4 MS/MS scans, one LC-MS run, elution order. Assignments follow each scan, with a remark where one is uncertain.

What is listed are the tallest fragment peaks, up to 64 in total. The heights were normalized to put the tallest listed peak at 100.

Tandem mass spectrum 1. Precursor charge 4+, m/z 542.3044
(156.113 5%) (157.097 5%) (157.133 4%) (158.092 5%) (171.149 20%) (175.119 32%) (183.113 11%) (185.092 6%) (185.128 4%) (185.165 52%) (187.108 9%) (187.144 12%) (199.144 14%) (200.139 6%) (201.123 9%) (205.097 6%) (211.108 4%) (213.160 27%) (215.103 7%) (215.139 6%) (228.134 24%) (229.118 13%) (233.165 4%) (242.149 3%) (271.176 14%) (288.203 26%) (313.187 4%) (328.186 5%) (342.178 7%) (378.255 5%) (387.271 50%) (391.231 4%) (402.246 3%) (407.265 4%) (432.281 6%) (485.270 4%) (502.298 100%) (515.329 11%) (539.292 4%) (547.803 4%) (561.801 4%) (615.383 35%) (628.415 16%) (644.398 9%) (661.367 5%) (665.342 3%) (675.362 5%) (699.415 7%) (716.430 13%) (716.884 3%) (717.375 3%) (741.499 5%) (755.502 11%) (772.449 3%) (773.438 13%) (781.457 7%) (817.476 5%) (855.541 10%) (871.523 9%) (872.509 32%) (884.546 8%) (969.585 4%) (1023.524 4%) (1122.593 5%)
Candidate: AGVYDKNK(+57.02)LFGVTTLDVIR - doubtful; AGVYDK(+57.02)NKLFGVTTLDVIR - doubtful; (+57.02)-AGVYDKNKLFGVTTLDVIR - doubtful
The peaks do not settle the modification site.
Peaks accounted for under the best match: y1 at 175.119, y2 at 288.203, y3 at 387.271, y4 at 502.298, y5 at 615.383, y6 at 716.430, y7 at 817.476, b3 at 228.134, b12²⁺ at 675.362, y1-NH3 at 158.092, y2-NH3 at 271.176, y4-NH3 at 485.270, b13-H2O²⁺ at 716.884, b13-NH3²⁺ at 717.375, a3 at 200.139, internal GV at 157.097, internal VT-H2O at 183.113, internal VI-CO at 185.165, internal DV-CO at 187.108, internal TL-CO at 187.144, internal VT at 201.123, internal FG at 205.097, internal VI at 213.160, internal DV at 215.103, internal TL at 215.139, internal LD at 229.118, internal LDV at 328.186

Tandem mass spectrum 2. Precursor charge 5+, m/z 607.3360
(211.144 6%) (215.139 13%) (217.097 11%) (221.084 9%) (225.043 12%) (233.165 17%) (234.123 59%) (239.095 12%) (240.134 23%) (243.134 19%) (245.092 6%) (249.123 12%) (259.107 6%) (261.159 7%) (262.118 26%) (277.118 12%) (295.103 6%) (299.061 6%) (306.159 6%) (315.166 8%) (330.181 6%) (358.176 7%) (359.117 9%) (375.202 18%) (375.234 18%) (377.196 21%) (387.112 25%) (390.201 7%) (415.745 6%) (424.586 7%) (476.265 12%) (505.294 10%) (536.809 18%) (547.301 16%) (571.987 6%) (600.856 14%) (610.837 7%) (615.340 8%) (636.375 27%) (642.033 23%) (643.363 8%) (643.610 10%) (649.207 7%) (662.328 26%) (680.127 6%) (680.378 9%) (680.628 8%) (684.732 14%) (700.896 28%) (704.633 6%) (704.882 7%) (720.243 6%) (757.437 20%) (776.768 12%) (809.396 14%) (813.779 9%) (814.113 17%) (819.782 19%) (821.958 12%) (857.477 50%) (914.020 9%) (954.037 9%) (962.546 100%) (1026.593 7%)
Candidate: SLNFLEFEKPIAELEAKIEALRDISR picked at isotope +1 - confident
Peaks accounted for: y3 at 375.234, y7²⁺ at 415.745, y9²⁺ at 536.809, y10²⁺ at 600.856, y11²⁺ at 636.375, y11³⁺ at 424.586, y12²⁺ at 700.896, y13²⁺ at 757.437, y13³⁺ at 505.294, y14²⁺ at 821.958, y15²⁺ at 857.477, y15³⁺ at 571.987, y16²⁺ at 914.020, y17²⁺ at 962.546, y17³⁺ at 642.033, y18²⁺ at 1026.593, y18³⁺ at 684.732, y20³⁺ at 776.768, y21³⁺ at 819.782, b3 at 315.166, y17-NH3²⁺ at 954.037, internal PI at 211.144, internal LE-CO at 215.139, internal FL-CO at 233.165, internal NF-CO at 234.123, internal LE at 243.134, internal EF-CO at 249.123, internal EF-H2O at 259.107, internal FL at 261.159, internal NF at 262.118, internal EF at 277.118, internal LNF at 375.202, internal FLE at 390.201

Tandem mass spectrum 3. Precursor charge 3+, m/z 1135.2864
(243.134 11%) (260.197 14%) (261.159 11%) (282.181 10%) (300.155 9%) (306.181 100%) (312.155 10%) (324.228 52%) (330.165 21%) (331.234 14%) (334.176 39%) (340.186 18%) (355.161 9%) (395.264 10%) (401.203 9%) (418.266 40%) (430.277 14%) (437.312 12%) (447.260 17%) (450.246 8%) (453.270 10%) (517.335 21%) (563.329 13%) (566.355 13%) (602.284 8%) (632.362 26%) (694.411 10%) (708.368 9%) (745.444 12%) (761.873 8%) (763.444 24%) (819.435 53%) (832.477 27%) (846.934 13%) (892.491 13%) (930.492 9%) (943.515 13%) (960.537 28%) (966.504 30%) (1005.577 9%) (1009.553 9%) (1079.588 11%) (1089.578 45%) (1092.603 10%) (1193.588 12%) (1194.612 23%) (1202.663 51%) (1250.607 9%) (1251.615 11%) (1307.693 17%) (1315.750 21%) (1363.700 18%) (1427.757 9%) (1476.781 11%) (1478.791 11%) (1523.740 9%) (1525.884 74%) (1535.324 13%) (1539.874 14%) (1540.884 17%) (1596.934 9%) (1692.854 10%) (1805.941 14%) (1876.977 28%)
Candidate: AVSDNNSILAHQILTDLAPLLLEQSIDVSAIK picked at isotope +2 - confident
Peaks accounted for: y2 at 260.197, y3 at 331.234, y4 at 418.266, y5 at 517.335, y6 at 632.362, y7 at 745.444, y8 at 832.477, y9 at 960.537, y10 at 1089.578, y11 at 1202.663, y12 at 1315.750, y14 at 1525.884, y14²⁺ at 763.444, y15 at 1596.934, b12 at 1250.607, b13 at 1363.700, b14 at 1476.781, b16 at 1692.854, b16²⁺ at 846.934, b17 at 1805.941, b18 at 1876.977, y9-NH3 at 943.515, b4-H2O at 355.161, internal LE at 243.134, internal LAP at 282.181, internal DLA at 300.155, internal LTD-H2O at 312.155, internal PLL at 324.228, internal LTD at 330.165, internal LAPL at 395.264, internal TDLA at 401.203, internal PLLL at 437.312, internal LAHQ at 450.246, internal PLLLE at 566.355, internal PLLLEQ at 694.411, b12+i at 1251.615

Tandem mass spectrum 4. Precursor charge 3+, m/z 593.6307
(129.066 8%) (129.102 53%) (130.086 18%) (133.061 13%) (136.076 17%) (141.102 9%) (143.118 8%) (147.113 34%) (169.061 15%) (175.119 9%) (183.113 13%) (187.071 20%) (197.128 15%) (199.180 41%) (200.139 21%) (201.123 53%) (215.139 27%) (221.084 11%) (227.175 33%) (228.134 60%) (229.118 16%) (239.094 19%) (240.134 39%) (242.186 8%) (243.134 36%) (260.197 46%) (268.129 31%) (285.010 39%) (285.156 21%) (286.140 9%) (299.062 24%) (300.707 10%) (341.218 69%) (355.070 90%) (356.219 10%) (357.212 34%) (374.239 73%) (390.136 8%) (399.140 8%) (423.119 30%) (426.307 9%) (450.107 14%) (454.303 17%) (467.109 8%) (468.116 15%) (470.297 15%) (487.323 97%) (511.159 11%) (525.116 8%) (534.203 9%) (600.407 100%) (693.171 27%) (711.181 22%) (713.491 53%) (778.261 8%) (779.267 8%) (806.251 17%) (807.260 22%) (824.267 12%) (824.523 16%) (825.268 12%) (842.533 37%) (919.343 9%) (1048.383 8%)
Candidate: EGVQEDILEILLNLK with an iron(III) ion in place of three protons (+52.911 Da) (unlocalised) - fairly confident
Peaks accounted for: y1 at 147.113, y2 at 260.197, y3 at 374.239, y4 at 487.323, y5 at 600.407, y5²⁺ at 300.707, y6 at 713.491, y7 at 842.533, b2 at 187.071, b3 at 286.140, b6 at 711.181, b7 at 824.267, y1-H2O at 129.102, y1-NH3 at 130.086, y2-H2O at 242.186, y3-NH3 at 357.212, y4-NH3 at 470.297, y7-H2O at 824.523, b2-H2O at 169.061, b3-H2O at 268.129, b6-H2O at 693.171, b7-H2O at 806.251, b8-H2O at 919.343, b9-H2O at 1048.383, internal IL-CO at 199.180, internal VQ-CO at 200.139, internal DI-CO at 201.123, internal LE-CO at 215.139, internal IL at 227.175, internal VQ at 228.134, internal DI at 229.118, internal LE at 243.134, internal GVQ at 285.156, internal LLN at 341.218, internal ILE at 356.219, internal ILLN at 454.303, internal GVQE(+52.91) at 467.109, internal VQE(+52.91)D at 525.116, b7+i at 825.268

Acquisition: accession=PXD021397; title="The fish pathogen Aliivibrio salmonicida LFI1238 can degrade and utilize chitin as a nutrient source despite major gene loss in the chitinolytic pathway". Sample: Aliivibrio salmonicida LFI1238. Conditions of this sample: strain: LFI1238; medium: minimal medium with 1% beta-chitin as sole carbon source; time: mid-exponential phase. The protein sample was treated with trypsin for digestion. Run on Q Exactive, fragmented with HCD.